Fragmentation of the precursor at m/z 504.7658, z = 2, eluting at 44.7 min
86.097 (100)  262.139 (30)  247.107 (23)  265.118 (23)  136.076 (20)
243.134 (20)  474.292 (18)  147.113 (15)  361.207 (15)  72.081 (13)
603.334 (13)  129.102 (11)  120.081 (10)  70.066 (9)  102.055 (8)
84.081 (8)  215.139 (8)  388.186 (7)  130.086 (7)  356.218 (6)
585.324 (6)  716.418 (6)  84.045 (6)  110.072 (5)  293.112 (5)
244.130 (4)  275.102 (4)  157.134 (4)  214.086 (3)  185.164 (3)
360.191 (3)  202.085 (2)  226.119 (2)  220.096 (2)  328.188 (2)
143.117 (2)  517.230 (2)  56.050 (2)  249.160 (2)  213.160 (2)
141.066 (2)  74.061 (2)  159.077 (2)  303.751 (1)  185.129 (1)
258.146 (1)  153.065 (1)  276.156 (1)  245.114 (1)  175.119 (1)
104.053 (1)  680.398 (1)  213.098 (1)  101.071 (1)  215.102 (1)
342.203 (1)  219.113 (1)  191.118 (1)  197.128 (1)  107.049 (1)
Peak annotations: 147.11 is y1 +K, 262.14 is y2 +D, 361.21 is y3 +V, 474.29 is y4 +L, 603.33 is y5 +E, 716.42 is y6 +L, 293.11 is b2 +EY, 129.10 is y1-H2O, 130.09 is y1-NH3, 244.13 is y2-H2O, 245.11 is y2-NH3, 585.32 is y5-H2O, 275.10 is b2-H2O, 388.19 is b3-H2O, 517.23 is b4-H2O, 102.06 is a1, 265.12 is a2, 185.16 is int. LV-CO, 213.16 is int. LV, 215.10 is int. VD, 215.14 is int. LE-CO, 243.13 is int. LE, 328.19 is int. LVD, 342.20 is int. ELV, 356.22 is int. LEL, 72.08 is immonium V, 84.05 is immonium E-H2O, 84.08 is immonium K-NH3, 86.10 is immonium L/I, 136.08 is immonium Y
Possible identities:
* EYLELVDK, almost certain
Molecular formula: C46H73N9O16
Backbone bonds with an ion: 6 of 7
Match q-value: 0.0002
From protein: Phosphoketolase (FTRO_0080320, A0A3F3H105)
Organism: Fructobacillus tropaeoli
Neutral mass: 1007.517 Da
Residues the ladder does not order: E1-Y2

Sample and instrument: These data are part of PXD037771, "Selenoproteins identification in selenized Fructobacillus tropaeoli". Organism: Fructobacillus tropaeoli. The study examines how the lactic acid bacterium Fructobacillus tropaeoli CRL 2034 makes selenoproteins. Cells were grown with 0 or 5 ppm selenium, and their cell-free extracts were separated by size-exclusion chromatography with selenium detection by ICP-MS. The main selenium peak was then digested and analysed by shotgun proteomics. Experimental condition: strain: CRL 2034; material: cell-free extract; medium: MRSf; time: 24 h growth; extract: size-exclusion chromatography selenium peak fraction, trypsin digest. Proteins were digested with trypsin. The instrument in this experiment was Q Exactive HF; ions were fragmented by HCD.